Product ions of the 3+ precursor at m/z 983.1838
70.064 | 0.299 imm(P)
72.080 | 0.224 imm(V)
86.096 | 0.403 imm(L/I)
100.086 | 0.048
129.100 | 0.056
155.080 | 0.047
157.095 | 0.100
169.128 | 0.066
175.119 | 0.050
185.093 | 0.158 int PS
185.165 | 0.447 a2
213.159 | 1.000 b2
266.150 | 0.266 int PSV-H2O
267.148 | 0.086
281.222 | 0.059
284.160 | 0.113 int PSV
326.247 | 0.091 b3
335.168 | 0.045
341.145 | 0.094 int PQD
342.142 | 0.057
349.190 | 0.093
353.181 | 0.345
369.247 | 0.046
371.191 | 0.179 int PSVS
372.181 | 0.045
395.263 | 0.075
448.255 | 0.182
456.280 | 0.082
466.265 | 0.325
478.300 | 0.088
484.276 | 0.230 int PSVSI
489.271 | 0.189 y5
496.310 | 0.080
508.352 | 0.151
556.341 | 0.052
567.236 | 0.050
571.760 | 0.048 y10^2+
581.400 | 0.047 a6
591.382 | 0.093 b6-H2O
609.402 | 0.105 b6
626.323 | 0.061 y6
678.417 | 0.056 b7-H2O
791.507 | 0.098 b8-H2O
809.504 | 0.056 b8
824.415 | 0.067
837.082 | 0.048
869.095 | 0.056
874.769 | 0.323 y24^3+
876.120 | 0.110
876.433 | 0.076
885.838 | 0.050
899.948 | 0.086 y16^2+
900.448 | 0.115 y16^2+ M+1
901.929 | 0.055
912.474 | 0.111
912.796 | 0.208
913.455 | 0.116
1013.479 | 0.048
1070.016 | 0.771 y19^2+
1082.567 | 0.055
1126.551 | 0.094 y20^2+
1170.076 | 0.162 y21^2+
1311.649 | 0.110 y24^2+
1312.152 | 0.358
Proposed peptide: VLLPSVSIPQDPEAFLVC(cam)EVQHPSGTK
Confidence: 90%
Modified residues: carbamidomethylation on C18 | Calculated monoisotopic mass: 2946.5161 Da | Matched intensity: 62% | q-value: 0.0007

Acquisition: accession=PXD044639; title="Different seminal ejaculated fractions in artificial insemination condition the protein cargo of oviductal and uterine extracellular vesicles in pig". Taxon: Sus scrofa domesticus. The sample: strain: Large White x Landrace crossbred sows; time: day 6 after onset of estrus or insemination; method: Agilent 6550 Q-TOF, reversed-phase C18, positive ESI, auto MS/MS. The proteins had been digested by trypsin. Fragmented using CID.